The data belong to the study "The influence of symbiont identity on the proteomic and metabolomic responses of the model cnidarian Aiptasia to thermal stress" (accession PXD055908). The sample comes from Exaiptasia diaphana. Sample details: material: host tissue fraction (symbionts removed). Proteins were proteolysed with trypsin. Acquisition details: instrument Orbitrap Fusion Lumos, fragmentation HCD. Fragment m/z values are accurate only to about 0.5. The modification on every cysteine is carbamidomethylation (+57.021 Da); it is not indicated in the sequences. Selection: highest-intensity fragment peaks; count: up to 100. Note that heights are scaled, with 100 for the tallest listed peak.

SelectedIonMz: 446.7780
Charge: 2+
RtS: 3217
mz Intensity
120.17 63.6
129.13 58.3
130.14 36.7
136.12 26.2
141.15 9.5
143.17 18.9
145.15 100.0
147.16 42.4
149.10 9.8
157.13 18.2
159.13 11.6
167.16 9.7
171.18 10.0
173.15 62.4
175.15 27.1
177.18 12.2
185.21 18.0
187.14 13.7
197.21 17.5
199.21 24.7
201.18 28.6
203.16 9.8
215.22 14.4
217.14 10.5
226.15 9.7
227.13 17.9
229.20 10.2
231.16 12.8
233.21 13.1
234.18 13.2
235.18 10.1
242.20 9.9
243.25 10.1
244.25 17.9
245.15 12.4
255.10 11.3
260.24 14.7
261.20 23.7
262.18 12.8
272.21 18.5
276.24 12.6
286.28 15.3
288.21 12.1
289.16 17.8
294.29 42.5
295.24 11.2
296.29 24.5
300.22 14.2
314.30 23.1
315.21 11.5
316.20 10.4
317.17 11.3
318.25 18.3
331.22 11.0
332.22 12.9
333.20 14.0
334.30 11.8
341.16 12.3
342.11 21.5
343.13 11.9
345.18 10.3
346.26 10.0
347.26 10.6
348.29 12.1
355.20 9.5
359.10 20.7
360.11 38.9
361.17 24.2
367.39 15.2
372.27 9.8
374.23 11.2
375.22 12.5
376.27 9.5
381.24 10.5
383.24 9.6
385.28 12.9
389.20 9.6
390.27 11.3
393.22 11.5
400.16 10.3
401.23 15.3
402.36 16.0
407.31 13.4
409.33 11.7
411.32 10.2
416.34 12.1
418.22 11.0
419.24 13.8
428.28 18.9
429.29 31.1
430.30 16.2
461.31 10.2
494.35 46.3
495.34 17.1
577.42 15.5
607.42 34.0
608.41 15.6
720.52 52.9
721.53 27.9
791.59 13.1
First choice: TALISLFK
Posterior probability: 99%
Explained intensity: 34%
Organism: Exaiptasia diaphana
Measured neutral mass: 891.541 Da
Order not shown by the fragments: none
Assignments:
m/z 145.15: a2
m/z 120.17: imm. F
m/z 173.15: b2
m/z 129.13: y1-H2O
m/z 720.52: y6
m/z 494.35: y4
m/z 294.29: y2
m/z 147.16: y1
m/z 607.42: y5
m/z 721.53: y6 M+1
m/z 495.34: y4 M+1
m/z 608.41: y5 M+1
m/z 286.28: b3
m/z 407.31: y3
m/z 791.59: y7
m/z 276.24: y2-H2O
m/z 390.27: y3-NH3